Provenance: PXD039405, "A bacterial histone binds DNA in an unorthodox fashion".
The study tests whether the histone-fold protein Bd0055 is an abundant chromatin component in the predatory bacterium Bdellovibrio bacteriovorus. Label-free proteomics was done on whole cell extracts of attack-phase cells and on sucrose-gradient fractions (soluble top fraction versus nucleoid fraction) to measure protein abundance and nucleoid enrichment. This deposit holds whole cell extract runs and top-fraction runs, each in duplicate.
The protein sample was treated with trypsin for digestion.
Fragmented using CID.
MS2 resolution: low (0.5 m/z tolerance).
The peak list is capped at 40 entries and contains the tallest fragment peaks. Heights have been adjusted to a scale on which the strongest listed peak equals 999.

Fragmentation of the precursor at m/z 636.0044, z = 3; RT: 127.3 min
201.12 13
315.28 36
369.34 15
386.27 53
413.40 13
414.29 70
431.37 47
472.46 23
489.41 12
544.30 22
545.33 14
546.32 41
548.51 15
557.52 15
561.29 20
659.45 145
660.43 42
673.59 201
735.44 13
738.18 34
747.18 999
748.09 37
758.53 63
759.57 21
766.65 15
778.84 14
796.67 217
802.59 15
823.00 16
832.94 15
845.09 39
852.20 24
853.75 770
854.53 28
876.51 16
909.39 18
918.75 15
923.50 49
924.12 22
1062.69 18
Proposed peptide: AENVFSDLSK(cam)VIDQVGK
Probability: 0.85
Chemical formula: C83H136N22O29
Calculated monoisotopic mass: 1904.9844 Da
Mass error: +3.7 ppm
Matched intensity: 84%
Cleavages seen: 11 of 16
Taxon: Bdellovibrio bacteriovorus
Order taken from the database: A1-E2, S6-L8, Q14-V15, G16-K17
Annotated peaks:
201.12: b2
315.28: b3
386.27: a4
431.37: y4
472.46: y8++
544.30: b5-NH3
546.32: y5
659.45: y6
660.43: y6 isotope
673.59: y12++
747.18: y13++
758.53: y7
759.57: y7 isotope
796.67: y14++
852.20: b15++
853.75: y15++
876.51: b8